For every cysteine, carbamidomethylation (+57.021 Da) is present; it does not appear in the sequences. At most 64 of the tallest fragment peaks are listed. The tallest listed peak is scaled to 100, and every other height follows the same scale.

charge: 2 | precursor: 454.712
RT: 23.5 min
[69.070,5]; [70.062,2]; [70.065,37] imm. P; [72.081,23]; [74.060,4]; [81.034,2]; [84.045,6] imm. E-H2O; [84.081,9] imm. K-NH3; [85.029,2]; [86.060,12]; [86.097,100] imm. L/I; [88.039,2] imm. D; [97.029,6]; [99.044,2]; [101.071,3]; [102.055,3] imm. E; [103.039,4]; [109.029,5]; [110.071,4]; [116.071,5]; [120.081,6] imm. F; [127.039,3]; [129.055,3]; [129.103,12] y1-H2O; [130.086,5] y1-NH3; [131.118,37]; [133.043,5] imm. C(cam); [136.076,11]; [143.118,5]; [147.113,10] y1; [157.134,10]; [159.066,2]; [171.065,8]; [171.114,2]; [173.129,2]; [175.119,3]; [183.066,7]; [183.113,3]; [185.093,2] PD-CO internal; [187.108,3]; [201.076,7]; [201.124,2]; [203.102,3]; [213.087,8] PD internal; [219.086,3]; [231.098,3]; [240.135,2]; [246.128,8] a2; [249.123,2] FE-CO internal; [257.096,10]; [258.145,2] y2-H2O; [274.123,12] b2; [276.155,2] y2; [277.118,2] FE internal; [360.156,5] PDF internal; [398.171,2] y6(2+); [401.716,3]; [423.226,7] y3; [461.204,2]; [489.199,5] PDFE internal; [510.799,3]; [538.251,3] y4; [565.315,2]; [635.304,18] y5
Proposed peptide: ICPDFEK
P(correct): 99%
Modifications: only the fixed ones | Formula: C40H61N9O13S | Calculated monoisotopic mass: 907.4110 Da | Intensity explained: 56% | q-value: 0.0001 | Neutral mass: 907.409 Da | Residues whose order the peaks leave open: none

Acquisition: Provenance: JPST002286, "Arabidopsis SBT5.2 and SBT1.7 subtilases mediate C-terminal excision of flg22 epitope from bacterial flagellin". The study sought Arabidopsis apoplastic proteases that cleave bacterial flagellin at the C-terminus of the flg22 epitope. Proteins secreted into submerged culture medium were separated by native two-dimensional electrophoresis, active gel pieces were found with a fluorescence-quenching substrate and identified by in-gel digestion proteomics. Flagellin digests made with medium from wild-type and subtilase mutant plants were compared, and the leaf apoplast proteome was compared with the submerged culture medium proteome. Sample details: organism: Arabidopsis thaliana; strain: Columbia; material: submerged culture medium; genotype: wild type; medium: B5 liquid medium with 1% sucrose; extract: Lys-C/trypsin digest. Proteins were cut into peptides with trypsin. Data were collected with HCD fragmentation on Q Exactive.